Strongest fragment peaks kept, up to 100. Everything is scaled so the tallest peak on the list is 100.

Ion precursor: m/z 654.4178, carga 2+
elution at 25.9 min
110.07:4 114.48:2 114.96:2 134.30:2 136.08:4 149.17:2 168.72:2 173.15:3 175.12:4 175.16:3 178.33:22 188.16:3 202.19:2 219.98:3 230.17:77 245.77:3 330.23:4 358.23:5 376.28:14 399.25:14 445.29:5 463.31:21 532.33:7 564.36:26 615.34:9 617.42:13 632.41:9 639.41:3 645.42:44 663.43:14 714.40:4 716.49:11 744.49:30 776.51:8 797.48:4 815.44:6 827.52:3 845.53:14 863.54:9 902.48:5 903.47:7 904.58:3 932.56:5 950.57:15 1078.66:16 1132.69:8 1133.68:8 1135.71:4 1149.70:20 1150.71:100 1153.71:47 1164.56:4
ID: K[TMT6plex]SSLVTSK[TMT6plex] (low, 50%) or [TMT6plex]-KSSLVTSK[TMT6plex] (low, 45%)
Protein match: Alpha-endosulfine (ENSA, O43768)
Annotation under the best match: 230.17 cleaved tag; 376.28 y1; 445.29 b2; 463.31 y2; 532.33 b3; 564.36 y3; 617.42 a4; 645.42 b4; 663.43 y4; 716.49 a5; 744.49 b5; 776.51 y5; 827.52 b6-H2O; 845.53 b6; 863.54 y6; 932.56 b7; 950.57 y7

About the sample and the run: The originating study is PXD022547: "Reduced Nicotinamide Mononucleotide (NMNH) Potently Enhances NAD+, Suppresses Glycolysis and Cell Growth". The sample under study is from Homo sapiens. Conditions of this sample: material: cultured cells. enzyme=trypsin. Spectra were acquired by HCD fragmentation; the instrument was Orbitrap Fusion Lumos.